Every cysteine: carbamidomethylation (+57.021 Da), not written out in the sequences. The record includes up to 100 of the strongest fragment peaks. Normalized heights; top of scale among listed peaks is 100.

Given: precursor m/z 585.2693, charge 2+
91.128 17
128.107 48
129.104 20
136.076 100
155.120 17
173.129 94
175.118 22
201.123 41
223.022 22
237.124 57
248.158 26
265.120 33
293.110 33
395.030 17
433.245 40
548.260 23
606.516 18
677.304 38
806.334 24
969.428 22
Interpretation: VTYEEDGQTK
P(correct): 0.99
Mods: none | Elemental formula: C49H76N12O21 | Share of listed intensity explained: 62% | Source protein: endopeptidase La (SPD_1765, A0A0H2ZNY4) | Location: 181-190 | Protein's organism: Streptococcus pneumoniae | Measured neutral mass: 1168.524 Da
Peak identities: y_2 at 248.158; y_4 at 433.245; y_5 at 548.260; y_6 at 677.304; y_7 at 806.334; y_8 at 969.428; b_2 at 201.123; a_2 at 173.129; int YE at 293.110; imm Y at 136.076

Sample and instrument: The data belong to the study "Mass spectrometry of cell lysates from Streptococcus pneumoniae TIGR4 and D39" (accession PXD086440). Species in the dataset: Streptococcus pneumoniae TIGR4 and Streptococcus pneumoniae D39. Peptides were generated by digestion with trypsin. MS instrument: Q Exactive HF.